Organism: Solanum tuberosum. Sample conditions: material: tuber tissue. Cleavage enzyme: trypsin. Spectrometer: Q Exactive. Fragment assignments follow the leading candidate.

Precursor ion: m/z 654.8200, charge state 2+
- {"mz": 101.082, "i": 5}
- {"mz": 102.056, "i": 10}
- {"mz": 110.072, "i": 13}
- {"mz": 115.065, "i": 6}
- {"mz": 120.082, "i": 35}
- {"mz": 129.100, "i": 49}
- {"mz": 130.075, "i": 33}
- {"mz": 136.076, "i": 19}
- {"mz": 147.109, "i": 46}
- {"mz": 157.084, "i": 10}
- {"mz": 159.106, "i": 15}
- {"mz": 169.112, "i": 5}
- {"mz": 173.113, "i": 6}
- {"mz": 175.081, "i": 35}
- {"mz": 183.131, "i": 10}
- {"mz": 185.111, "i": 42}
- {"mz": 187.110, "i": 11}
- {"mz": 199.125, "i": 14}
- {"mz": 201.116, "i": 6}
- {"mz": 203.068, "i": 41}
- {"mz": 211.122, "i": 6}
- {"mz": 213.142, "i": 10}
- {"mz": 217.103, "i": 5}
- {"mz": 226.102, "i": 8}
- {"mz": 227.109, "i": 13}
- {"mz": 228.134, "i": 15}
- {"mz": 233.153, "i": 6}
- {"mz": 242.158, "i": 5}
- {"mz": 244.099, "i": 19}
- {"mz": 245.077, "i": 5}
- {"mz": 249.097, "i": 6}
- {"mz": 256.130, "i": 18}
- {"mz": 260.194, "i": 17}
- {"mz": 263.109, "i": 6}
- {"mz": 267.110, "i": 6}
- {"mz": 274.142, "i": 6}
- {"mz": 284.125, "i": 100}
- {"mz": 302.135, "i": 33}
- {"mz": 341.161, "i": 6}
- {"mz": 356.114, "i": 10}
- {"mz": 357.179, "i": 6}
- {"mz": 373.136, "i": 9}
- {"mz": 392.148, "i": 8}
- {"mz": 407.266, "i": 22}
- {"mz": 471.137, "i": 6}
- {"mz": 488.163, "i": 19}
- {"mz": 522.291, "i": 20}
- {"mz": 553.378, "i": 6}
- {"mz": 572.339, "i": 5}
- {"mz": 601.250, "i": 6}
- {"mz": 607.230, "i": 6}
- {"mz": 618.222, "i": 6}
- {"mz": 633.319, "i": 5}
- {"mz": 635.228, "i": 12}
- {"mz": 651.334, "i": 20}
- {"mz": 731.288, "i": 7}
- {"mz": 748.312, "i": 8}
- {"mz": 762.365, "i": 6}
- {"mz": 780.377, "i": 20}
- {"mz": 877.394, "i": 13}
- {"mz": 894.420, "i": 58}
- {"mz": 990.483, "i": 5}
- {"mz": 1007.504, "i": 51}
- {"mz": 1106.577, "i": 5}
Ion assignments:
ion	m/z
y2	260.194
y3	407.266
y4	522.291
y5	651.334
y6	780.377
y7	894.420
y8	1007.504
y9	1106.577
b2	203.068
b3	302.135
y5-H2O	633.319
y6-H2O	762.365
y7-NH3	877.394
y8-NH3	990.483
b3-H2O	284.125
a3	274.142
int(SV)	187.110
int(LN)	228.134
int(ED)	245.077
int(LNE)	357.179
int(NEE)	373.136
int(EDF)	392.148
int(NEED)	488.163
imm(E)	102.056
imm(F)	120.082
Sequence: DSVLNEEDFIK
ID confidence: 0.99
Formula: C57H89N13O22 | Calculated monoisotopic mass: 1307.6245 Da | Matched intensity: 52% | Cleavages seen: 8 of 10 | Observed mass: 1307.625 Da | Residues the ladder does not order: D1-S2, I10-K11